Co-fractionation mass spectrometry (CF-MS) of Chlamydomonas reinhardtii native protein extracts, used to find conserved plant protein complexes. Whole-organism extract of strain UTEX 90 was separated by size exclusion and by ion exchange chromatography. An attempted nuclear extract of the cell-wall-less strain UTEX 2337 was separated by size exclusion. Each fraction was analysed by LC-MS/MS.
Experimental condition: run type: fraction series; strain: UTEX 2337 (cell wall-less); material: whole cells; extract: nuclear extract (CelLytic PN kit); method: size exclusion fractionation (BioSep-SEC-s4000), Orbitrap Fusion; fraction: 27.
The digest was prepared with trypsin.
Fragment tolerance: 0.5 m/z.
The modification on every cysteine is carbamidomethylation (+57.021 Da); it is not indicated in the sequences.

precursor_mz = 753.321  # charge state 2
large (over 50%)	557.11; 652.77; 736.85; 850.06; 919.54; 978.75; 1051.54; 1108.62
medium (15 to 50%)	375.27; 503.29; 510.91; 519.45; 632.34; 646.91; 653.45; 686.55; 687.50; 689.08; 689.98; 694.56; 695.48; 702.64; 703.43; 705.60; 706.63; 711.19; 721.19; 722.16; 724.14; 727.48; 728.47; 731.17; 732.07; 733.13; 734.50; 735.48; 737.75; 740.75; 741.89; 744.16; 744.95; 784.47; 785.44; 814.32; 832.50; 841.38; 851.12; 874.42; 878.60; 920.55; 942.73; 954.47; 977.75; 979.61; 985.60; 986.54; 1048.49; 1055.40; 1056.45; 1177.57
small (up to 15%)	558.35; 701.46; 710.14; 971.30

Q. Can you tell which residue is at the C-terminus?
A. R, arginine.

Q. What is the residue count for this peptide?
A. 14 residues long.

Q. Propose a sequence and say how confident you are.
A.
- AGAEEESEAEQAER 99%

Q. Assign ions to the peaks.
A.
mz,ion
375.27,y3
503.29,y4
632.34,y5
703.43,y6
744.16,precursor-H2O^2
832.50,y7
874.42,b9
919.54,y8
920.55,y8 13C
1048.49,y9
1177.57,y10

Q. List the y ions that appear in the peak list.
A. y3, y4, y5, y6, y7, y8, y9 and y10.

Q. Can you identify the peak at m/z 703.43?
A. At m/z 703.43 the ion is y6, which denotes the last 6 residues (AEQAER), charge 1+.